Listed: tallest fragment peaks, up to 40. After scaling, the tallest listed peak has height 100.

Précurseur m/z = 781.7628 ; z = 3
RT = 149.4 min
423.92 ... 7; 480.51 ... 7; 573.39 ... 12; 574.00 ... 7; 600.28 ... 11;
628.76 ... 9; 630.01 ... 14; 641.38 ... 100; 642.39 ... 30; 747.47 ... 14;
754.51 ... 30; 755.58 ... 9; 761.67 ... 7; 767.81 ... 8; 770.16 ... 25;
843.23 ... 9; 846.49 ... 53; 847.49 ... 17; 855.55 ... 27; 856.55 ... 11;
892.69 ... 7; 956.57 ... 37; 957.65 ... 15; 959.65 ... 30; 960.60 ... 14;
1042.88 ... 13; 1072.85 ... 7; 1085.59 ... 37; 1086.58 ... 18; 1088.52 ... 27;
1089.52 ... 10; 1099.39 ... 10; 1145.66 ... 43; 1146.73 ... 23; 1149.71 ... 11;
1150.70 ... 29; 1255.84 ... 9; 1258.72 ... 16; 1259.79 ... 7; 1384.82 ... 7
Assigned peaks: 641.38 = y5 | 754.51 = y6 | 855.55 = y7 | 956.57 = y8 | 1085.59 = y9 | 1255.84 = y11 | 628.76 = y11²⁺ | 1384.82 = y12 | 1072.85 = y19²⁺ | 600.28 = b5 | 747.47 = b6 | 846.49 = b7 | 423.92 = b7²⁺ | 959.65 = b8 | 480.51 = b8²⁺ | 1088.52 = b9 | 1145.66 = b10 | 573.39 = b10²⁺ | 1258.72 = b11 | 630.01 = b11²⁺ | 1042.88 = b18²⁺ | 1099.39 = b19²⁺ | 843.23 = b15-H2O²⁺ | 642.39 = y5 M+1 | 755.58 = y6 M+1 | 847.49 = b7 M+1 | 856.55 = y7 M+1 | 957.65 = y8 M+1 | 960.60 = b8 M+1 | 1086.58 = y9 M+1 | 1089.52 = b9 M+1 | 1146.73 = b10 M+1 | 1259.79 = b11 M+1
Proposed peptide: [Carbamyl]-RALSEFVIEGIETTIPFHLK [moderate, 65%]

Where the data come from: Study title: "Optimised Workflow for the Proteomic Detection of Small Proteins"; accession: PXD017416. Derived from Bacillus subtilis subsp. subtilis str. 168. Sample conditions: strain: 168 trp+; material: cells; extract: Lys-C digest; method: LTQ Orbitrap Elite, CID. Tandem mass spectra were obtained by CID. MS2 resolution: low (0.5 m/z tolerance).